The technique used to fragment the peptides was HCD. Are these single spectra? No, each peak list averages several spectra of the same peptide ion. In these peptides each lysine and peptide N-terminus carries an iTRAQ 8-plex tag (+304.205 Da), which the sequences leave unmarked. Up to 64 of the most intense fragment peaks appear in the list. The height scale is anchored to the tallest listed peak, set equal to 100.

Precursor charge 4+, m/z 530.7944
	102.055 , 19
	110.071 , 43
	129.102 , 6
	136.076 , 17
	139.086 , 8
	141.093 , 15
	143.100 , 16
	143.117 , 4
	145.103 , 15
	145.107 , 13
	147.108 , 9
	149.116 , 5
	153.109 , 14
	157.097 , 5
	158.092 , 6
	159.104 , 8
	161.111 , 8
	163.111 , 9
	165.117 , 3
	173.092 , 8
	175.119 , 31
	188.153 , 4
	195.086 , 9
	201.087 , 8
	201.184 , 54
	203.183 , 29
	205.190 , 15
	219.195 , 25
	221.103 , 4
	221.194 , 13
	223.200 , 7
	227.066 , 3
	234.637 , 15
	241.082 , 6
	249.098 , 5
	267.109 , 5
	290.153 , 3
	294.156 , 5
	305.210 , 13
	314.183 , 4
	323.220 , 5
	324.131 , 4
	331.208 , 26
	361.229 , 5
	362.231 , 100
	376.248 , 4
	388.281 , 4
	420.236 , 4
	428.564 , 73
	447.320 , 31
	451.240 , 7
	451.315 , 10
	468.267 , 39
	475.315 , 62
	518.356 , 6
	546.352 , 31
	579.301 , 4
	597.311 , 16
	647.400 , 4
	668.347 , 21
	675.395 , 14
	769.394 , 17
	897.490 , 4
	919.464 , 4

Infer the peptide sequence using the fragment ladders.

Neutral precursor mass: 2119.148 Da, from m/z 530.7944 at charge 4+.

We read the y series from the C-terminus, starting from water plus a proton (19.018):
y1 175.119: +156.101 = R
y ion 331.208: +156.089 = tentatively R, or G + V, order unknown
y ion 468.267: +137.059 = H
y ion 597.311: +129.044 = E
y ion 668.347: +71.036 = A
y ion 769.394: +101.047 = T
MH+ minus the last y ion: 1350.76 = a stretch that the mass alone does not identify

Stepping through the b ions from the N-terminus, beginning from a proton (1.007):
b1 362.231: +361.224 = G with the terminal +304.21
b2 475.315: +113.084 = L/I
b3 546.352: +71.037 = A
b4 675.395: +129.043 = E
b6 919.464: +244.069 = tentatively D + E, or M(+15.99) + P, order unknown

Given the precursor mass, the b ion at 919.464 and the y ion at 769.394 break bonds that are 432.31 apart: K(+304.21)

Result: GLAE(244.069 Da)KTAEH(156.089 Da)R, incomplete where a mass is shown. Mass does not tell L from I, so L stands for either.

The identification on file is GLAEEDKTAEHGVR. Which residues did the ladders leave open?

244.069 = ED (calculated 244.070)
156.089 = GV (calculated 156.090)
The peptide's calculated mass is 2119.148 Da.

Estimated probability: 99%
Assignments:
- 362.231: b1
- 475.315: b2
- 110.071: H immonium
- 468.267: y4
- 175.119: y1
- 447.320: a2
- 546.352: b3
- 331.208: y3
- 668.347: y6
- 102.055: E immonium
- 769.394: y7
- 597.311: y5
- 234.637: y4++
- 675.395: b4
- 305.210: intact tag
- 195.086: internal-HG
- 173.092: internal-TA
- 201.087: internal-AE
- 451.240: y4-NH3
- 129.102: internal-GV-CO
- 518.356: a3
- 158.092: y1-NH3
- 157.097: internal-GV
- 249.098: internal-EH-H2O
- 294.156: internal-HGV
- 267.109: internal-EH
- 314.183: y3-NH3
- 919.464: b6
- 324.131: internal-EHG
- 579.301: y5-H2O
- 647.400: a4
- 290.153: y5-H2O++